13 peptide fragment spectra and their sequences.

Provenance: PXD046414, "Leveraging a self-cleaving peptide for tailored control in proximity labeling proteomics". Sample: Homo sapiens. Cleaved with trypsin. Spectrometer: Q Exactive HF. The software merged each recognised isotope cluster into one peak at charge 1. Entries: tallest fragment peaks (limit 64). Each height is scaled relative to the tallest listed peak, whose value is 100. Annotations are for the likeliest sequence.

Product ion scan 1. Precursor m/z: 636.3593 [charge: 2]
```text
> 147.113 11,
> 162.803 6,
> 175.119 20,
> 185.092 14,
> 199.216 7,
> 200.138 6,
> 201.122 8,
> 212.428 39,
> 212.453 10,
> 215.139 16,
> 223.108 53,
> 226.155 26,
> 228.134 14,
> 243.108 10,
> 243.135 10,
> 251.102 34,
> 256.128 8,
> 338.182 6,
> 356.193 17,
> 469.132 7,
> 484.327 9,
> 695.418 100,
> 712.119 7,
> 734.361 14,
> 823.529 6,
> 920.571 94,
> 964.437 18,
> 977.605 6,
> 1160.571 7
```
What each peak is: 175.119 is y1 +R, 484.327 is y4 +PVI, 695.418 is y6 +PN, 823.529 is y7 +K, 920.571 is y8 +P, 251.102 is b2 +SY, 223.108 is a2, 226.155 is internal PK
Ranked matches:
1. SYTPKPNPVIR, probability 99%
Modifications: none | Bond coverage: 6 of 10 | Protein match: MAX gene-associated protein (MGA, Q8IWI9) | Location: 1211-1221 | Taxon: Homo sapiens | Order not shown by the fragments: S1-Y2, P6-N7, P8-I10

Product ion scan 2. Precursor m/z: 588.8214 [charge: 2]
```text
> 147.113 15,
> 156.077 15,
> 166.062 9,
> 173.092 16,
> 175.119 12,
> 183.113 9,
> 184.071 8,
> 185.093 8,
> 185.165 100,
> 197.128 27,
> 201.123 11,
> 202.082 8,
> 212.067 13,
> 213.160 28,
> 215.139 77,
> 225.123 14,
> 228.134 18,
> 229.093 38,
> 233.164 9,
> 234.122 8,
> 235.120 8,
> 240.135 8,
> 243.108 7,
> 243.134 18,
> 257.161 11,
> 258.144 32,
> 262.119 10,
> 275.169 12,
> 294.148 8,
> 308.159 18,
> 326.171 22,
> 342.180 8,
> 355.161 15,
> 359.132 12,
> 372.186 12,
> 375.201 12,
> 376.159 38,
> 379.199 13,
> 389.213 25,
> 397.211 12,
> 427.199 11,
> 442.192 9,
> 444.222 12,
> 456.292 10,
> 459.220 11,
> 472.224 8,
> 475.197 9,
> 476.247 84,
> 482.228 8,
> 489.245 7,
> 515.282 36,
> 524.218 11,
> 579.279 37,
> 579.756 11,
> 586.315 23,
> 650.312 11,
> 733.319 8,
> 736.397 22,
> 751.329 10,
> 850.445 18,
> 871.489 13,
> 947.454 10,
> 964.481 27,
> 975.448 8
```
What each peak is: 147.113 is y1 +K, 275.169 is y2 +Q, 389.213 is y3 +N, 476.247 is y4 +S, 736.397 is y6 +FI, 850.445 is y7 +N, 964.481 is y8 +N, 213.160 is b2 +VL, 257.161 is y2-H2O, 258.144 is y2-NH3, 372.186 is y3-NH3, 459.220 is y4-NH3, 947.454 is y8-NH3, 185.165 is a2, 375.201 is internal NFI, 376.159 is internal NNF, 489.245 is internal LNNF
Ranked matches:
1. VLNNFISNQK, probability 99%
Modifications: none | Bond coverage: 7 of 9 | Protein match: Proliferation marker protein Ki-67 (MKI67, P46013) | Location: 736-745 | Taxon: Homo sapiens | Order not shown by the fragments: V1-L2, F5-I6

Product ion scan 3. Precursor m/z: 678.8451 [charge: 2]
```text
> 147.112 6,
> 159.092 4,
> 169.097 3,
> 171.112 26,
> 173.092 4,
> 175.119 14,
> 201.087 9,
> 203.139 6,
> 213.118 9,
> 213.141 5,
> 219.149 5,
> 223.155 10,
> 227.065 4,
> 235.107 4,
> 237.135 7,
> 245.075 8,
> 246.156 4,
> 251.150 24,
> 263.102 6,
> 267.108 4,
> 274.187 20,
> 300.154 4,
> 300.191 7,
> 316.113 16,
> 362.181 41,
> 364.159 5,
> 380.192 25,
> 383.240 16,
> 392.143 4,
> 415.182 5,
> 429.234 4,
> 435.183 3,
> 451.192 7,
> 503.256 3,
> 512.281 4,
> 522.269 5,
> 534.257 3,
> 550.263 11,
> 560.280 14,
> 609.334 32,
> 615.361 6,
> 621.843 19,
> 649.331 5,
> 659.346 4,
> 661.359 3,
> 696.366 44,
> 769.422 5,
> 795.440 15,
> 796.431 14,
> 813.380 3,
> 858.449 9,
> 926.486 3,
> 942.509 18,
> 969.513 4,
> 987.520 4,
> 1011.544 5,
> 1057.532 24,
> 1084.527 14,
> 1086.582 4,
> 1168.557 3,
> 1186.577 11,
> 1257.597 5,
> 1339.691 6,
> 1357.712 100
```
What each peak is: 147.112 is y1 +K, 383.240 is y3 +HV, 512.281 is y4 +E, 609.334 is y5 +P, 696.366 is y6 +S, 795.440 is y7 +V, 942.509 is y8 +F, 1057.532 is y9 +D, 1186.577 is y10 +E, 1257.597 is y11 +A, 171.112 is b2 +VA, 300.154 is b3 +E, 415.182 is b4 +D, 1168.557 is y10-H2O, 316.113 is internal AED, 364.159 is internal PEH, 392.143 is internal EDF, 451.192 is internal SPEH
Ranked matches:
1. VAEDFVSPEHVK, probability 99%
Modifications: none | Bond coverage: 10 of 11 | Order not shown by the fragments: H10-V11

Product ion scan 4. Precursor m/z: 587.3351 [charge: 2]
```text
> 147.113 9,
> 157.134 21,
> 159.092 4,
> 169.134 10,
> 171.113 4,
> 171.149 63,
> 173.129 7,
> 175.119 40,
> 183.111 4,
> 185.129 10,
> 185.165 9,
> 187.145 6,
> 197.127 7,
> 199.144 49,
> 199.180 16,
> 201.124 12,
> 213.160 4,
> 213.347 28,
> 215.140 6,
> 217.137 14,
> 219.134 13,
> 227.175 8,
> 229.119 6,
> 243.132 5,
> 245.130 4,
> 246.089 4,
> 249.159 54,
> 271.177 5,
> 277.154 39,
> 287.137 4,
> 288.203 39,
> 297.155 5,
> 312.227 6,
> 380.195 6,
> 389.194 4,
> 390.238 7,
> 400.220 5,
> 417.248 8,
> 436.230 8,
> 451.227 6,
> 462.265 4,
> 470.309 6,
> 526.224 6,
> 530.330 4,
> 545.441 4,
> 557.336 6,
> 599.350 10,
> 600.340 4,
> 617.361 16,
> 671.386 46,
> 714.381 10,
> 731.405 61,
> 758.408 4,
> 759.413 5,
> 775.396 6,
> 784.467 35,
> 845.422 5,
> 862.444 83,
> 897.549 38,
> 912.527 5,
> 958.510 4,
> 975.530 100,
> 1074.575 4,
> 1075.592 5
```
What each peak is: 175.119 is y1 +R, 417.248 is y3 +LE, 530.330 is y4 +I, 617.361 is y5 +S, 731.405 is y6 +N, 862.444 is y7 +M, 975.530 is y8 +I, 199.144 is b2 +VV, 312.227 is b3 +I, 287.137 is y2-NH3, 400.220 is y3-NH3, 599.350 is y5-H2O, 600.340 is y5-NH3, 714.381 is y6-NH3, 845.422 is y7-NH3, 958.510 is y8-NH3, 171.149 is a2, 173.129 is internal SI-CO, 183.111 is internal SI-H2O, 185.165 is internal VI-CO, 199.180 is internal IL-CO, 201.124 is internal SI, 213.160 is internal VI, 215.140 is internal LE-CO, 217.137 is internal IM-CO, 227.175 is internal IL, 243.132 is internal LE, 245.130 is internal IM, 246.089 is internal MN
Ranked matches:
1. VVIMNSILER, probability 98%
Modifications: none | Bond coverage: 7 of 9 | Protein match: Mediator of RNA polymerase II transcription subunit 24 (MED24, O75448) | Location: 663-672 | Taxon: Homo sapiens | Order not shown by the fragments: L8-E9

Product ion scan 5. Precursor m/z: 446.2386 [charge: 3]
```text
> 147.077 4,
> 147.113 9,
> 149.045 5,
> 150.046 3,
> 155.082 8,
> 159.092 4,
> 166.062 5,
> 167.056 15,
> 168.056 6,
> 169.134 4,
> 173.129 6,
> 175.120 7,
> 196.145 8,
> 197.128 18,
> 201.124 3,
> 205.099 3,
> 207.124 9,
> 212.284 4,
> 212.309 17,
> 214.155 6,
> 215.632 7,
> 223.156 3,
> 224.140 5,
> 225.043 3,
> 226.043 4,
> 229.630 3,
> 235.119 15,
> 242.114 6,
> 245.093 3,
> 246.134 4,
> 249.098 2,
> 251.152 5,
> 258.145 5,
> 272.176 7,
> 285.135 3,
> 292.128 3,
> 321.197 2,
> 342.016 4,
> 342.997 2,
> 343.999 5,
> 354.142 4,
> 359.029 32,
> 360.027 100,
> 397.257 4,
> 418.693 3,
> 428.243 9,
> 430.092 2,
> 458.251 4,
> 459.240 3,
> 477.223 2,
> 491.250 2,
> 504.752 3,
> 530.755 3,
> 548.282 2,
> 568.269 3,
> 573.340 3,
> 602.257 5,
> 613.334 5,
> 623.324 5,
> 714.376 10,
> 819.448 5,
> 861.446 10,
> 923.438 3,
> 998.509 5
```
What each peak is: 147.113 is y1 +K, 397.257 is y3 +HI, 613.334 is y5 +SE, 714.376 is y6 +T, 861.446 is y7 +F, 998.509 is y8 +H, 548.282 is y9^2 +P, 623.324 is b5, 491.250 is y8-NH3^2, 224.140 is b2-H2O, 321.197 is b3-H2O, 458.251 is b4-H2O, 459.240 is b4-NH3, 229.630 is b4-H2O^2, 923.438 is b8-NH3, 530.755 is b9-NH3^2, 214.155 is a2
Ranked matches:
1. QLPHFTSEHIK, probability 99%
Modifications: none | Bond coverage: 7 of 10 | Protein match: U5 small nuclear ribonucleoprotein 200 kDa helicase (SNRNP200, O75643) | Location: 1962-1972 | Taxon: Homo sapiens | Order not shown by the fragments: Q1-L2, S7-E8, H9-I10

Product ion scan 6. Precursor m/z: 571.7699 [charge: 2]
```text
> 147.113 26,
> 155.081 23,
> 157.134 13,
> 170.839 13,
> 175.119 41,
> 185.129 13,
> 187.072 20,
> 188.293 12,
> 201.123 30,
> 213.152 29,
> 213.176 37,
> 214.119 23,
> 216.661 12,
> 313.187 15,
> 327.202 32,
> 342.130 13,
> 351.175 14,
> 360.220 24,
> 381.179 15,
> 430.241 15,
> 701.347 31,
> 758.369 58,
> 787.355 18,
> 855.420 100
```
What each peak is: 147.113 is y1 +K, 360.220 is y4 +GGV, 701.347 is y7 +PED, 351.175 is y7^2, 758.369 is y8 +G, 855.420 is y9 +P, 187.072 is b2 +AD, 155.081 is internal PG, 214.119 is internal GGV, 342.130 is internal PED, 381.179 is internal PGPE
Ranked matches:
1. ADTPGPEDGGVK, probability 99%
Modifications: none | Bond coverage: 6 of 11 | Protein match: Histone-lysine N-methyltransferase 2D (KMT2D, O14686) | Location: 1841-1852 | Taxon: Homo sapiens | Order not shown by the fragments: A1-D2, P6-D8, G9-V11

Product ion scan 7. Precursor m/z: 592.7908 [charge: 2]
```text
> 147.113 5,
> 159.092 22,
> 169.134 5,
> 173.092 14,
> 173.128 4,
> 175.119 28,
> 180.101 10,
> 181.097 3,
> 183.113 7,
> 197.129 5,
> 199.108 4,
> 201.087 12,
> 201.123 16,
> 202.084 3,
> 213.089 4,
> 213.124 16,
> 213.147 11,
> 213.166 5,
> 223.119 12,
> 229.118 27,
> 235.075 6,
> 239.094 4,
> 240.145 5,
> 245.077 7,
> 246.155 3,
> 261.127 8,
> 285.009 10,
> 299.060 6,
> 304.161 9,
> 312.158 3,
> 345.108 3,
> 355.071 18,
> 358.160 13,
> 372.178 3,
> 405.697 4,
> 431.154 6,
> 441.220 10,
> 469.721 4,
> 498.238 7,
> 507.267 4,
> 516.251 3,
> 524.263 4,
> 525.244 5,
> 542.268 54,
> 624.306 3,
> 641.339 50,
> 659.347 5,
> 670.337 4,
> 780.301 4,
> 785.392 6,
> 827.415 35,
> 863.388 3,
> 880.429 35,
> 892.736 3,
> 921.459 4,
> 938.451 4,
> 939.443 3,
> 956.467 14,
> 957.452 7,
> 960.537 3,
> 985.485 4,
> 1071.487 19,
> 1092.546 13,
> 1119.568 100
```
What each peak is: 175.119 is y1 +R, 304.161 is y2 +E, 441.220 is y3 +H, 542.268 is y4 +T, 641.339 is y5 +V, 827.415 is y6 +W, 956.467 is y7 +E, 1071.487 is y8 +D, 229.118 is b2 +LD, 358.160 is b3 +E, 524.263 is y4-H2O, 525.244 is y4-NH3, 624.306 is y5-NH3, 405.697 is y6-NH3^2, 938.451 is y7-H2O, 201.123 is a2, 245.077 is internal DE, 431.154 is internal DEW, 159.092 is W immonium
Ranked matches:
1. LDEWVTHER, probability 99%
Modifications: none | Bond coverage: 8 of 8 | Protein match: Histone acetyltransferase KAT5 (KAT5, Q92993) | Location: 54-62 | Taxon: Homo sapiens | Order not shown by the fragments: none

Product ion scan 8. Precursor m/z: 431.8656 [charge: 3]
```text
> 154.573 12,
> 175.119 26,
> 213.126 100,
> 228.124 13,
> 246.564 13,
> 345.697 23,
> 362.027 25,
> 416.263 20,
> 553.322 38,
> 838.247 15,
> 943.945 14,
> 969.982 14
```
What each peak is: 175.119 is y1 +R, 416.263 is y3 +LQ, 553.322 is y4 +H, 345.697 is y5^2 +H
Ranked matches:
1. EEESEHHLQR, probability 90%
Modifications: none | Bond coverage: 4 of 9 | Order not shown by the fragments: E1-E5, L8-Q9

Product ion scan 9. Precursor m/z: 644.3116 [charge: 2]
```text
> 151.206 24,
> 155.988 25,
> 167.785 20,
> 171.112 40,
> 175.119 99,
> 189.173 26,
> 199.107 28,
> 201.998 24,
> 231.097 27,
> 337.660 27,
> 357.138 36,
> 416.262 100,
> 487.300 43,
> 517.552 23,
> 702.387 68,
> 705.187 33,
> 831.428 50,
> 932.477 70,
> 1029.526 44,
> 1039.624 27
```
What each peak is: 175.119 is y1 +R, 487.300 is y5, 702.387 is y7 +SQ, 831.428 is y8 +E, 932.477 is y9 +T, 1029.526 is y10 +P, 231.097 is a2, 171.112 is internal GL, 199.107 is internal PT
Ranked matches:
1. EEPTESQGLAAR, probability 99%
Modifications: none | Bond coverage: 6 of 11 | Protein match: PHD and RING finger domain-containing protein 1 (PHRF1, Q9P1Y6) | Location: 920-931 | Taxon: Homo sapiens | Order not shown by the fragments: S6-Q7, G8-A11

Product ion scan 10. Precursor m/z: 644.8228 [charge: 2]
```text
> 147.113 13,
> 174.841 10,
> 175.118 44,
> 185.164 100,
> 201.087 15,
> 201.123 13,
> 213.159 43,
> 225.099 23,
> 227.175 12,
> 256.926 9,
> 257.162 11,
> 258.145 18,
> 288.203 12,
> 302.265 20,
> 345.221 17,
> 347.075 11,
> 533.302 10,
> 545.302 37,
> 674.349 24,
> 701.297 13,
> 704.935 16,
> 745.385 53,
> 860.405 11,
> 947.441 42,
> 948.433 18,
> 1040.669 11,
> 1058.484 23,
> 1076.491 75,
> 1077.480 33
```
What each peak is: 175.118 is y1 +R, 345.221 is y3 +AV, 545.302 is y5 +AE, 674.349 is y6 +E, 745.385 is y7 +A, 860.405 is y8 +D, 947.441 is y9 +S, 1076.491 is y10 +E, 213.159 is b2 +LV, 257.162 is y2-NH3, 1058.484 is y10-H2O, 185.164 is a2, 201.087 is internal AE
Ranked matches:
1. LVESDAEAEAVR, probability 99%
Modifications: none | Bond coverage: 8 of 11 | Protein match: Crooked neck-like protein 1 (CRNKL1, Q9BZJ0) | Location: 500-511 | Taxon: Homo sapiens | Order not shown by the fragments: L1-V2, A8-E9, A10-V11

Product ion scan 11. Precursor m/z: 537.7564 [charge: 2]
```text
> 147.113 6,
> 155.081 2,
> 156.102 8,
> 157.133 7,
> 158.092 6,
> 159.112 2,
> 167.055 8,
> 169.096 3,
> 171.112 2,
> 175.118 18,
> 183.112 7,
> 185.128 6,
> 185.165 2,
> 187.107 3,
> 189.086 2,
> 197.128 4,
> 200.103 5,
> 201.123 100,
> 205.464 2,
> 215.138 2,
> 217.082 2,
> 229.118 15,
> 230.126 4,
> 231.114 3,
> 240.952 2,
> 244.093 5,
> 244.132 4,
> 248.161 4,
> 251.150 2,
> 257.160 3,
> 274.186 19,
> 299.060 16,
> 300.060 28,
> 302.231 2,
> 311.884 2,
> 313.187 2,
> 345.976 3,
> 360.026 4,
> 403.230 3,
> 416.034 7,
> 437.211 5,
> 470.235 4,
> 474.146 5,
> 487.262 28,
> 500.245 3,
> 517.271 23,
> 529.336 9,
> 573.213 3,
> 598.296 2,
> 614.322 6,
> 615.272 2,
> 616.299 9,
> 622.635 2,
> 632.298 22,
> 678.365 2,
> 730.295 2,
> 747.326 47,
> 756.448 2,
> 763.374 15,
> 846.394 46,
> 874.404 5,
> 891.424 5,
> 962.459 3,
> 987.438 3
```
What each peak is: 175.118 is y1 +R, 274.186 is y2 +V, 403.230 is y3 +E, 517.271 is y4 +N, 632.298 is y5 +D, 747.326 is y6 +D, 846.394 is y7 +V, 229.118 is b2 +DI, 158.092 is y1-NH3, 257.160 is y2-NH3, 500.245 is y4-NH3, 615.272 is y5-NH3, 730.295 is y6-NH3, 201.123 is a2, 244.093 is internal NE, 474.146 is internal DDNE
Ranked matches:
1. DIVDDNEVR, probability 99%
Modifications: none | Bond coverage: 7 of 8 | Protein match: AT-rich interactive domain-containing protein 2 (ARID2, Q68CP9) | Location: 239-247 | Taxon: Homo sapiens | Order not shown by the fragments: D1-I2

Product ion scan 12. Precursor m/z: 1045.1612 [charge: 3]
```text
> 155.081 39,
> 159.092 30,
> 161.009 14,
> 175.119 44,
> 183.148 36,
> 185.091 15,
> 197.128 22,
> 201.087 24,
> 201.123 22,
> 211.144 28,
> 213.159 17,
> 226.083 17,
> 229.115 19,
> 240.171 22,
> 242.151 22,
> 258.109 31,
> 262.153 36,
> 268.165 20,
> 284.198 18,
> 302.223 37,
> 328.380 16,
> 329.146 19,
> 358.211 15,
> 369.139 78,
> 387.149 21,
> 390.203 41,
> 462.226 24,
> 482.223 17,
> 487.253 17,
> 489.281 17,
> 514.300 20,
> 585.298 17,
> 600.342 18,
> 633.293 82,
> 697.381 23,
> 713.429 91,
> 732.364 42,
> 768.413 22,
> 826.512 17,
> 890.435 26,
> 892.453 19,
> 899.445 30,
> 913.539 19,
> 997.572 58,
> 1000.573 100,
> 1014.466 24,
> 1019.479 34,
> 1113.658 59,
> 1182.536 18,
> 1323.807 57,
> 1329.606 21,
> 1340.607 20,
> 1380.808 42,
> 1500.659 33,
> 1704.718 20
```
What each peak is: 175.119 is y1 +R, 262.153 is y2 +S, 390.203 is y4 +GA, 489.281 is y5 +V, 697.381 is y7 +AH, 768.413 is y8 +A, 899.445 is y9 +M, 1014.466 is y10 +D, 1329.606 is y12 +WE, 1500.659 is y14 +GN, 387.149 is b3 +EEQ, 369.139 is b3-H2O, 482.223 is b4-H2O, 159.092 is W immonium
Ranked matches:
1. EEQLLLDAIEQFGFGNWEDMAAHVGASR, probability 90%
Modifications: none | Bond coverage: 11 of 27 | Protein match: Transcriptional adapter 2-beta (TADA2B, Q86TJ2) | Location: 74-101 | Taxon: Homo sapiens | Order not shown by the fragments: E1-Q3, L4-F14, G15-N16, W17-E18, A22-H23, G25-A26

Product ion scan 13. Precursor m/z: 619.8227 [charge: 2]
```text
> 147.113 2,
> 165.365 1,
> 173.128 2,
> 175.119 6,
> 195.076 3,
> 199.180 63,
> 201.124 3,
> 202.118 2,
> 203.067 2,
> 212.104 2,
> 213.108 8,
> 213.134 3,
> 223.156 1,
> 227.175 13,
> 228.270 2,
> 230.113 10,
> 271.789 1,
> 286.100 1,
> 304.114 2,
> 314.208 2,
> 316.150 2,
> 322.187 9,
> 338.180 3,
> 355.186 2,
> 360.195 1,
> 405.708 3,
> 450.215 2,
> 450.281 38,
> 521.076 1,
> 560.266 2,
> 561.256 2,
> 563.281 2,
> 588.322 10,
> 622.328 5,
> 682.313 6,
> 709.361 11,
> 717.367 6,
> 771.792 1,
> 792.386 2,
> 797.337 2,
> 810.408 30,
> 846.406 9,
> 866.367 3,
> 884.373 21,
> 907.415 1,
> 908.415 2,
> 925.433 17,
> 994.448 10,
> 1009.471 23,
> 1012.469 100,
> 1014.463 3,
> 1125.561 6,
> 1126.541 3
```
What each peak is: 147.113 is y1 +K, 450.215 is y4 +SES, 925.433 is y9, 1012.469 is y10 +S, 1125.561 is y11 +I, 563.281 is y11^2, 227.175 is b2 +II, 314.208 is b3 +S, 907.415 is y9-H2O, 908.415 is y9-NH3, 994.448 is y10-H2O, 199.180 is a2, 173.128 is internal IS-CO, 201.124 is internal IS, 304.114 is internal SSE, 338.180 is internal ISH
Ranked matches:
1. IISHPGPSSESK, probability 90%
Modifications: none | Bond coverage: 5 of 11 | Protein match: Protein piccolo (PCLO, Q9Y6V0) | Location: 830-841 | Taxon: Homo sapiens | Order not shown by the fragments: H4-S8, S9-S11